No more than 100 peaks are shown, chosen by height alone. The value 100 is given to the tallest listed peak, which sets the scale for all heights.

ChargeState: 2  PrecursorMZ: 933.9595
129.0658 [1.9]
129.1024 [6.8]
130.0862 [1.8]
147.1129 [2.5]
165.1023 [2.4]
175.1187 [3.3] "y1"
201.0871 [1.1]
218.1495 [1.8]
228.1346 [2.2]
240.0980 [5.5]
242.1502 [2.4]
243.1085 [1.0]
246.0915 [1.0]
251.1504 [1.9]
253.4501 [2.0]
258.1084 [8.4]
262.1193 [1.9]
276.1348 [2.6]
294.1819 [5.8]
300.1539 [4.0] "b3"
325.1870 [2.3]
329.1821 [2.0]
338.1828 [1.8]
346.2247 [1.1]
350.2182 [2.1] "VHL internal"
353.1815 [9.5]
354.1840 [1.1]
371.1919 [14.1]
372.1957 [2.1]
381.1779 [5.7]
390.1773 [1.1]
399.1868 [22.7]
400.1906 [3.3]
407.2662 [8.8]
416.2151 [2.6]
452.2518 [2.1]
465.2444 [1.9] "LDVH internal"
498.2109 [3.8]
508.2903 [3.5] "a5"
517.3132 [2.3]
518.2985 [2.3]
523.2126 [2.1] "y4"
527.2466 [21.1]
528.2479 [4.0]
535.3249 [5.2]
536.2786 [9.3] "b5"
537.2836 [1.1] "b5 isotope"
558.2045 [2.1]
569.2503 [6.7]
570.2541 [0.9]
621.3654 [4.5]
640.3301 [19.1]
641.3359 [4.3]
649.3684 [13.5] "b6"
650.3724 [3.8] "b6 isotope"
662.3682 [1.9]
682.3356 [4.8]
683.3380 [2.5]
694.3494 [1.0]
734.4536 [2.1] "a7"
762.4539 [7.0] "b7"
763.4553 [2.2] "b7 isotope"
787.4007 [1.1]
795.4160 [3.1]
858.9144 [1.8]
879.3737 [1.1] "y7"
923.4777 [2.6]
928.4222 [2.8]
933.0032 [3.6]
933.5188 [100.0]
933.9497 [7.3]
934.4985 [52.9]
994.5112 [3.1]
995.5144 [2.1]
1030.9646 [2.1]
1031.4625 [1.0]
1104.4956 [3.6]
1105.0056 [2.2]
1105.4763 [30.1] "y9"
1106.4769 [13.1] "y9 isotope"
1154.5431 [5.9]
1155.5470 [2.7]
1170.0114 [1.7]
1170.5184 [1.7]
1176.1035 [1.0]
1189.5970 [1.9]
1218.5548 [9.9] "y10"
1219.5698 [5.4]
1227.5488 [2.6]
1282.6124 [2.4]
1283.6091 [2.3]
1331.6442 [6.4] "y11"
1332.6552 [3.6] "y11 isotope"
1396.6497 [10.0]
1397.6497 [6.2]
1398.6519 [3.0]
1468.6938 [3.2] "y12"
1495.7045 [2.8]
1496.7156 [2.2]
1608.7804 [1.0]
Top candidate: ALDVHLIPEVQEGC[+57.0215]MR
Match confidence: highly likely, 95%
Modifications: carbamidomethylation on C14
Molecular formula: C79H131N23O25S2
Monoisotopic mass: 1865.9128 Da
Precursor error: -4.5 ppm
Matched intensity: 21%
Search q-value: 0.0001
Protein: Golgi apparatus protein 1 (NEMVEDRAFT_v1g81294, A7RHA9)
Protein's organism: Nematostella vectensis
Measured neutral mass: 1865.904 Da
Order not fixed by the main ion series: A1-D3, P8-E9, V10-E12, G13-M15
Another precursor seems to contribute: EQLVNQC[+57.0215]AQILAC[+57.0215]YR (2+, m/z 933.45): 258.11: b2; 338.18: y2; 371.19: b3; 498.21: y3; 569.25: y4; 682.34: y5; 795.42: y6; 923.48: y7; 994.51: y8; 1154.54: y9; 1396.65: y11; 1495.70: y12

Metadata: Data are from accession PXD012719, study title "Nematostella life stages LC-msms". Species of origin: Nematostella vectensis. The proteins underwent trypsin digestion. Acquired on Q Exactive with HCD.